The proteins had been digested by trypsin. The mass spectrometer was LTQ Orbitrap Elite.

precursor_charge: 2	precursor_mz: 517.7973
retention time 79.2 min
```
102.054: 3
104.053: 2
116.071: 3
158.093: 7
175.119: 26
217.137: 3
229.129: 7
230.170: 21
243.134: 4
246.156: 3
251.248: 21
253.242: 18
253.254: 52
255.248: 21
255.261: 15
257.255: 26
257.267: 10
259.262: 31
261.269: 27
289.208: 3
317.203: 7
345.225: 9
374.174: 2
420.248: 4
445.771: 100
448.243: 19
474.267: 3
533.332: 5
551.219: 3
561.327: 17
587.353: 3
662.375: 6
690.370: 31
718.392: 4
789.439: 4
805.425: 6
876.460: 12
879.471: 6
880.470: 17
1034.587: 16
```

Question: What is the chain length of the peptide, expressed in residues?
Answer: Residue count: 7.

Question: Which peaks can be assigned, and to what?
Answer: y(1) (175.12), y(2) (246.16), y(3) (345.23), y(4) (474.27), y(5) (587.35), y(6) (718.39), b(1) (317.20), b(2) (448.24), b(3) (561.33), b(4) (690.37), b(5) (789.44), y(1)-NH3 (158.09), y(2)-NH3 (229.13), a(1) (289.21), a(2) (420.25), a(3) (533.33), a(4) (662.38), p (1034.59), int(MIE) (374.17), immonium E (102.05), immonium M (104.05), cleaved tag (230.17)

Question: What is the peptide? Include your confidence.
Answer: [TMT6plex]-SMIEVAR (prob. 0.99)